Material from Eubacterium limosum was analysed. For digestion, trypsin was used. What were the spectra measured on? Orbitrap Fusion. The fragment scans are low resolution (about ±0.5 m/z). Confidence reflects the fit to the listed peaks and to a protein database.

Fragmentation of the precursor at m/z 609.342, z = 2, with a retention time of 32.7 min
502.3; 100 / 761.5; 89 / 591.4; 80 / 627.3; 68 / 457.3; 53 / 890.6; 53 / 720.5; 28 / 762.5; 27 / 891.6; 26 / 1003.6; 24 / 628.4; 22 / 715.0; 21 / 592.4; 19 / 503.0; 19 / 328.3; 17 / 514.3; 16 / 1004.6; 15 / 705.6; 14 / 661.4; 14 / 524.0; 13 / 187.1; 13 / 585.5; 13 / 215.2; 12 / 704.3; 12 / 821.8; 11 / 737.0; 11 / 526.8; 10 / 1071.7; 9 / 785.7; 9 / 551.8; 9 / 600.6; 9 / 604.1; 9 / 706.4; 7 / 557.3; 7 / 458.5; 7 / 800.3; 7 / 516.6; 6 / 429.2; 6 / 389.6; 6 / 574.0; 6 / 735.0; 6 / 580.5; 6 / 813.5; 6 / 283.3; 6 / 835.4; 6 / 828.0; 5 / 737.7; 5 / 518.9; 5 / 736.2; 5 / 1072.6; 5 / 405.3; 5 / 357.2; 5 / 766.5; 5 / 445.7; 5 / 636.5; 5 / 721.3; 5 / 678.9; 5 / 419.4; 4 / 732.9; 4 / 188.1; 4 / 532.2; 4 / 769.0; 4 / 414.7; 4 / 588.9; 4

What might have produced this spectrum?
DVLEGIPYALK
Confidence in the match: near certain

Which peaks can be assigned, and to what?
y5 = 591.4, y7 = 761.5, y8 = 890.6, y9 = 1003.6, y9²⁺ = 502.3, y10²⁺ = 551.8, b2 = 215.2, b3 = 328.3, b4 = 457.3, b5 = 514.3, b6 = 627.3, b10 = 1071.7, a2 = 187.1, a4 = 429.2, precursor-H2O²⁺ = 600.6, y5 M+1 = 592.4, b6 M+1 = 628.4, y7 M+1 = 762.5, y8 M+1 = 891.6, y9 M+1 = 1004.6, b10 M+1 = 1072.6

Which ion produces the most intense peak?
Ion y9²⁺ is the peak at m/z 502.3: the last 9 residues (LEGIPYALK), charge 2+.

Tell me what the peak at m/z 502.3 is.
For m/z 502.3, the assignment is y9²⁺: the last 9 residues (LEGIPYALK), charge 2+.

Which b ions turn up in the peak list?
b2, b3, b4, b5, b6 and b10.

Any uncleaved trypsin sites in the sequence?
None present.